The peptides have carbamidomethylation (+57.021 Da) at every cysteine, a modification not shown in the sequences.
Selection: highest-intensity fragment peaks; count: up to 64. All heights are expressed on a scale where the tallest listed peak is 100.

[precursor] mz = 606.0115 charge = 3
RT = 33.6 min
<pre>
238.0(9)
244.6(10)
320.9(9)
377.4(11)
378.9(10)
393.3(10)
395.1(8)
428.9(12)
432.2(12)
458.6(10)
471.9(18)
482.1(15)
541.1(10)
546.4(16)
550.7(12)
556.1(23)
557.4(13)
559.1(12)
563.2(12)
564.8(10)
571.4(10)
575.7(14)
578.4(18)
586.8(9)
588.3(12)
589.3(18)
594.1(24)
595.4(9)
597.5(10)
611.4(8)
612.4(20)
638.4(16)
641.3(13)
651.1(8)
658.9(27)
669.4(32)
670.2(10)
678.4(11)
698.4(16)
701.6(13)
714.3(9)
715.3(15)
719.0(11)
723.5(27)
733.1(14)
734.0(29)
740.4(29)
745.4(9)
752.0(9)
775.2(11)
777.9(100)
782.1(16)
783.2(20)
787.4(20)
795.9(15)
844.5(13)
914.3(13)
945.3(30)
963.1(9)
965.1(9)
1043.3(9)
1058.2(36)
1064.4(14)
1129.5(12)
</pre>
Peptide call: ELKEANDYLALAKLPK
Confidence in the match: secure, 99%
Taxon: Trichococcus patagoniensis
Fragment matches:
b14-H2O++	777.9
y6+	669.4
y7+	740.4
y12++	658.9
y13++ or y7-NH3+	723.5
y14++ or b14++	787.4
b8++ or b4-H2O+	482.1
b5+	571.4
y6+ isotope	670.2

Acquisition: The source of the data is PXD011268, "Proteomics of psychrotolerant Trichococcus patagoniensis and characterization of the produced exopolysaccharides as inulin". Organism of origin: Trichococcus patagoniensis. Recorded for this sample: strain: DSM 18806T; material: cells; treatment: growth at 0 °C; extract: French press lysate, in-gel tryptic digest; fraction: gel slice d. For digestion, trypsin was used. Mass spectrometer LTQ Orbitrap, fragmentation CID. Fragment masses are of low resolution, good to about 0.5 m/z.